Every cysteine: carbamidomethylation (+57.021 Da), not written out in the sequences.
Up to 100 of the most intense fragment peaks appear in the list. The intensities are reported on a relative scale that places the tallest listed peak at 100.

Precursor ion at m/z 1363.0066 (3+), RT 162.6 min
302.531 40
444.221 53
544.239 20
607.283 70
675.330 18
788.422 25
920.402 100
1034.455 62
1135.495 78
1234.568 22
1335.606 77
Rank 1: EFGLDLITTAPSVIYEVLTSDTGETVTVTNPSEYPDGR
Assignment confidence: 60%
Lower-ranked matches: something unlisted (40%)
Precursor neutral mass: 4085.998 Da
Explained peaks: 444.221 = y4; 607.283 = y5; 920.402 = y8; 1034.455 = y9; 1135.495 = y10; 1234.568 = y11; 1335.606 = y12; 675.330 = b6; 788.422 = b7; 544.239 = b5-H2O

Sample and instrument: Taxonomy: Microbacterium sp. Recorded for this sample: strain: HG3. Digestion protease: trypsin. Analysis was carried out on Q Exactive HF.